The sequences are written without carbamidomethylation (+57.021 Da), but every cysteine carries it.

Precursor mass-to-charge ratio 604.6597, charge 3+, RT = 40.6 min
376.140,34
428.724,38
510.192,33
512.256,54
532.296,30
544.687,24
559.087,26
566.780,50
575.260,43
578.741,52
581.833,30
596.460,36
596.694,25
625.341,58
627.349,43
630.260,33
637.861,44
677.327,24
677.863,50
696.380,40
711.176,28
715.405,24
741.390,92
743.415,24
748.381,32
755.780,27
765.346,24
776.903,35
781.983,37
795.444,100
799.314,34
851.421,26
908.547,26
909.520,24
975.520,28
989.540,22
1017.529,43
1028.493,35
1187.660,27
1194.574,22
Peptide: NIRDLEYLVALAEHR [90%]
PTMs: none
Chemical formula: C80H130N24O24
Error: -6.5 ppm
Bonds covered: 6 of 14
Protein: Hydrogen peroxide-inducible genes activator (oxyR, P0ACQ6)
Residues: 2-16
Species: Escherichia coli
Neutral mass: 1810.957 Da
Labelled peaks:
512.26 y4
625.34 y5
677.86 b12-NH3 2+
696.38 y6
741.39 b6
795.44 y7
908.55 y8
989.54 a8
1017.53 b8
1187.66 b10

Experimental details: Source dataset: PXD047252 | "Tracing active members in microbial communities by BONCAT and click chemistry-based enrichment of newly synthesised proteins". Organisms in this study: Saccharomyces cerevisiae and Escherichia coli str. K-12 substr. W3110. Recorded for this sample: extract: newly synthesised protein eluate (amino acid-blocked streptavidin beads). Digest: trypsin. Data were collected on Bruker Daltonics timsTOF series.